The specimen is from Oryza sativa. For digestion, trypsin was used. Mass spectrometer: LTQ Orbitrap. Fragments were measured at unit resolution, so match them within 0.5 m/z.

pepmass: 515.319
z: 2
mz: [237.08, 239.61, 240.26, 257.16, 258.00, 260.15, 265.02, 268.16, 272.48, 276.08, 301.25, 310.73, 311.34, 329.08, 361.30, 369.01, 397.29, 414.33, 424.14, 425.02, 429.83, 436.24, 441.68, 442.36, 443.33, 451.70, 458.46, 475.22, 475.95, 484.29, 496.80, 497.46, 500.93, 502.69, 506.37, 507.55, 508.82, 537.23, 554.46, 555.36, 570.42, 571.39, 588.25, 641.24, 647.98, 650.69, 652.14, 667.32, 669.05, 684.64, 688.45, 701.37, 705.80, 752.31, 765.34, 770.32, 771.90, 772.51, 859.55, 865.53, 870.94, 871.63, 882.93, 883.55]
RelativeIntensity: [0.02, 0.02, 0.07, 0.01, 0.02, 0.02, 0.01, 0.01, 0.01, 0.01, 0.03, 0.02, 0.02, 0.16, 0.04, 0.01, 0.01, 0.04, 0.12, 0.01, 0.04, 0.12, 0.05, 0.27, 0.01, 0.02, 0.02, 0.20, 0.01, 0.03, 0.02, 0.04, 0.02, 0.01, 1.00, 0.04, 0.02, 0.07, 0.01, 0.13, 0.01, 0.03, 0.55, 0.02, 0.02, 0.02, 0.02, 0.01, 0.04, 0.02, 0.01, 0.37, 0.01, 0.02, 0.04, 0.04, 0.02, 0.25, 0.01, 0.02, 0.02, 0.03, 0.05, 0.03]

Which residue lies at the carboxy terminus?
It is lysine (K).

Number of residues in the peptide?
It has 10 residues.

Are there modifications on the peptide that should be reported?
No, none.

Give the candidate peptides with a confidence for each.
GTVAIINTLK
Estimated confidence: confident, 99%

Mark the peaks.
{"y3": 361.30, "y4": 475.22, "y5": 588.25, "y6": 701.37, "y7": 772.51, "y8": 871.63, "y8++": 436.24, "b4": 329.08, "b5": 442.36, "b6": 555.36, "b8": 770.32, "b9": 883.55, "y5-NH3": 571.39, "b3-H2O": 240.26, "b5-H2O": 424.14, "b6-H2O": 537.23, "b9-H2O": 865.53, "a4": 301.25, "a5": 414.33, "precursor-H2O++": 506.37, "b5-H2O iso1": 425.02, "b5 iso1": 443.33}